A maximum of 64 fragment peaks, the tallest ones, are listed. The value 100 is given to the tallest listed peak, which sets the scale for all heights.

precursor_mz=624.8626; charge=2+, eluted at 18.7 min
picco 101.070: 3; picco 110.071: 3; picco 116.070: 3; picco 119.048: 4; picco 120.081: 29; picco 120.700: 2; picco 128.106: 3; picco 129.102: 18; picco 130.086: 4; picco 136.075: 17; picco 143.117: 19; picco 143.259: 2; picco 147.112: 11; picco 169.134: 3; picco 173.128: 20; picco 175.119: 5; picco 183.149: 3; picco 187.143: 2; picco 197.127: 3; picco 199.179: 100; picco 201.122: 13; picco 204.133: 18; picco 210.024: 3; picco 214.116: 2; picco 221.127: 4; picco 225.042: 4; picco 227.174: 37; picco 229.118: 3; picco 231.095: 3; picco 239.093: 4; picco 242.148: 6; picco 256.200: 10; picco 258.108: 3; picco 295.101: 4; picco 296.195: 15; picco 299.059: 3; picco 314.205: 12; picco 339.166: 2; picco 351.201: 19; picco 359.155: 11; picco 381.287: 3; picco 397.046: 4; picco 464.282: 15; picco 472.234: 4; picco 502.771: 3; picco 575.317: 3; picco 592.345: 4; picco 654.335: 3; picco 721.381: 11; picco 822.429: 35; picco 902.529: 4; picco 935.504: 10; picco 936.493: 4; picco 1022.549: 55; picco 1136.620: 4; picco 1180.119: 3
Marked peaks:
imm Q: 101.070
imm F: 120.081
y1-H2O: 129.102
y1-NH3: 130.086
y1: 147.112
LS-CO internal: 173.128
a2: 199.179
LS internal: 201.122
y2: 204.133
b2: 227.174
TE internal: 231.095
QL internal: 242.148
EQ internal: 258.108
b3-H2O: 296.195
b3: 314.205
y3: 351.201
TEQ internal: 359.155
y4: 464.282
ITEQ internal: 472.234
y9-H2O^2: 502.771
y5-NH3: 575.317
y5: 592.345
y6: 721.381
y7: 822.429
y8: 935.504
y9: 1022.549
ID: LLSITEQLFGK
Confidence in the match: almost certain, 99%
Also possible: none found
PTMs: none
Elemental formula: C58H97N13O17
Calculated monoisotopic mass: 1247.7125 Da
Precursor error: -1.5 ppm
Intensity explained: 78%
Source protein: BRCT domain-containing protein (DDB_G0292714, Q54D26)
Location: 973-983
Neutral mass: 1247.711 Da
Order not shown by the fragments: none

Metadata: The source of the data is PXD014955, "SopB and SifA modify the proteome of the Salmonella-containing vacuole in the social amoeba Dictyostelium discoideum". The study covers Dictyostelium discoideum and Salmonella enterica subsp. enterica serovar Typhimurium str. 14028S. Sample conditions: fraction: gel slice 3. Digestion: trypsin. Note that the data were acquired on Q Exactive with HCD fragmentation.